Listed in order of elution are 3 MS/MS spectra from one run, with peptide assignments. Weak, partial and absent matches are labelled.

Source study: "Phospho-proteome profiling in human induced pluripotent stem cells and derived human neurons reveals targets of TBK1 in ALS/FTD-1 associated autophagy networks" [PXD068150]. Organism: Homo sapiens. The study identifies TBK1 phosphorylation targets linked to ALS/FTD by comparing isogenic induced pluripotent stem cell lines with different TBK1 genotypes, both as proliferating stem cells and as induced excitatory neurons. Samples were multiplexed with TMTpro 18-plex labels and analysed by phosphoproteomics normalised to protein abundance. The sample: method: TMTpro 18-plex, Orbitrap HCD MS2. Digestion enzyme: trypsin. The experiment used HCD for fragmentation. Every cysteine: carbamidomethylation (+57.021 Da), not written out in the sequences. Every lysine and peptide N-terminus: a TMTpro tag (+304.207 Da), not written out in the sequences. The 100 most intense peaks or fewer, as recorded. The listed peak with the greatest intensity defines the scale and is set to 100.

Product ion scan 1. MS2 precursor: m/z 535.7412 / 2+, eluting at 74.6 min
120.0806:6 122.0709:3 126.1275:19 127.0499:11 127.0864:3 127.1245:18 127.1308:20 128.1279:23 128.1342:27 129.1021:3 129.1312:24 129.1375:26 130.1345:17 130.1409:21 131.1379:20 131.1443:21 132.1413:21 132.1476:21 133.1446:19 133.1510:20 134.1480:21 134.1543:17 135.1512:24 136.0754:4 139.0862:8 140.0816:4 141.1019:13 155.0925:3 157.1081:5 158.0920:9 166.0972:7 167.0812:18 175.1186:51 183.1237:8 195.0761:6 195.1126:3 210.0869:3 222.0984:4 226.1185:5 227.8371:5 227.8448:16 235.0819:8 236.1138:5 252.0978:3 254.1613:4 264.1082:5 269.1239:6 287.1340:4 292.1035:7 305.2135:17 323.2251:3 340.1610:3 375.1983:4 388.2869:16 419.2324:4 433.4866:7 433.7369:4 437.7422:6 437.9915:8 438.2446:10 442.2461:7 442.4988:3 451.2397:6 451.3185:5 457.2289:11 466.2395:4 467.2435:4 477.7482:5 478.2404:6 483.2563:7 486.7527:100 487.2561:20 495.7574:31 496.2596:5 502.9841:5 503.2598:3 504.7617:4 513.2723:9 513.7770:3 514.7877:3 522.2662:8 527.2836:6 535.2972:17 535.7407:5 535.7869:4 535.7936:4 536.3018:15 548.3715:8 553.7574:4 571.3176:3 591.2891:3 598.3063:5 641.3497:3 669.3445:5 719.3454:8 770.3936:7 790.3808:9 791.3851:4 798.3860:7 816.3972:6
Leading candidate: unassigned

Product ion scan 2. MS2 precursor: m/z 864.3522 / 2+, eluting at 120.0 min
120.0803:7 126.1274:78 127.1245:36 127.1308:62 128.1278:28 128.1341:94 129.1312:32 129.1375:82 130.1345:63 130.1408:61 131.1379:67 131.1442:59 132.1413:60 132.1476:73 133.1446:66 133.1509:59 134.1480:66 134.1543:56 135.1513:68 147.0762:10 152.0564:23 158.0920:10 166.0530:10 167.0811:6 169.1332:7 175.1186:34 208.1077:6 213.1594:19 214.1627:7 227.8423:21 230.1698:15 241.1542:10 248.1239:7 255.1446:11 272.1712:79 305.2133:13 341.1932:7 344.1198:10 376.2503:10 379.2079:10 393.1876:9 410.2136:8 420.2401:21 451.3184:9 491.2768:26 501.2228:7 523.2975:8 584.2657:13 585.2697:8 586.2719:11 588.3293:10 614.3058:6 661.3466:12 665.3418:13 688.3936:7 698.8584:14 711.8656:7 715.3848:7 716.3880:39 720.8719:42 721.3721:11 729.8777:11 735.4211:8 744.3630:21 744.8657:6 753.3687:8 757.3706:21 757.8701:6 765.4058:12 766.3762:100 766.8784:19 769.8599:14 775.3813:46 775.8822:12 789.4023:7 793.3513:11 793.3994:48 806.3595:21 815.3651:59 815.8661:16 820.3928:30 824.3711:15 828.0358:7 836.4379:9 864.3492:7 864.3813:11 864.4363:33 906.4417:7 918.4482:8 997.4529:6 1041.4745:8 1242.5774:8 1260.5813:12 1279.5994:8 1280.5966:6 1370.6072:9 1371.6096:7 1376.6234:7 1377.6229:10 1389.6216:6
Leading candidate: ADTS(+79.97)QEICS(+79.97)PR
Probability correct: 95%
Modifications: phosphorylation on S4 and phosphorylation on S9
Elemental formula: C57[13C]7H109N17[15N]2O30P2S
Theoretical neutral mass: 1726.6959 Da
Ion assignments:
126.1274 reporter ion
127.1245 reporter ion
127.1308 reporter ion
128.1278 reporter ion
128.1341 reporter ion
129.1312 reporter ion
129.1375 reporter ion
130.1345 reporter ion
130.1408 reporter ion
131.1379 reporter ion
131.1442 reporter ion
132.1413 reporter ion
132.1476 reporter ion
133.1446 reporter ion
133.1509 reporter ion
134.1480 reporter ion
134.1543 reporter ion
135.1513 reporter ion
158.0920 y(1)-NH3
175.1186 y(1)
255.1446 y(2)-NH3
272.1712 y(2)
305.2133 tag ion
341.1932 y(3)-H3PO4
376.2503 b(1)
491.2768 b(2)
501.2228 y(4)-H3PO4
614.3058 y(5)-H3PO4
661.3466 b(4)-H3PO4
789.4023 b(5)-H3PO4
815.3651 prec-H3PO4 2+
815.8661 prec-H3PO4 2+ 13C
864.3492 prec 2+
918.4482 b(6)-H3PO4

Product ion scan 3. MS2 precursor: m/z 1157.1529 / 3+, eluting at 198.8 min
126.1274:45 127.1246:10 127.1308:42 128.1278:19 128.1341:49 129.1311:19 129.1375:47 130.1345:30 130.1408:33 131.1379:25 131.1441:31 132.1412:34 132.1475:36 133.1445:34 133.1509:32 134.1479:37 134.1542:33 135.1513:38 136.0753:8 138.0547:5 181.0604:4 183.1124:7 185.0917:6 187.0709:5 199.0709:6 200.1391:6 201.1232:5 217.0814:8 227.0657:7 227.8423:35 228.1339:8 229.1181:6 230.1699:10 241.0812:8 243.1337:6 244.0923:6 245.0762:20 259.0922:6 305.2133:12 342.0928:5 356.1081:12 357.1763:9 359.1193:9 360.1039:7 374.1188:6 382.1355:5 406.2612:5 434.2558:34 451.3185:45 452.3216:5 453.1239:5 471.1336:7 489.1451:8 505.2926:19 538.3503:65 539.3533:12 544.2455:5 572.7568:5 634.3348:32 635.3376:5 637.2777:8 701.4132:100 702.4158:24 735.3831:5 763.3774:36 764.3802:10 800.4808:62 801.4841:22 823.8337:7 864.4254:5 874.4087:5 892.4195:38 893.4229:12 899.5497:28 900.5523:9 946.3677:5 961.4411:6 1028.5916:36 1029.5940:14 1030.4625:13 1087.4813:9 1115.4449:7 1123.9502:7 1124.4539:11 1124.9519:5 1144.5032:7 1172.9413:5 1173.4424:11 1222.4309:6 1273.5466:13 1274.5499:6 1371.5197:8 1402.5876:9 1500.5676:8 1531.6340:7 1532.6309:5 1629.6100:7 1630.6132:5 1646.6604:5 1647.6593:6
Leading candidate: unassigned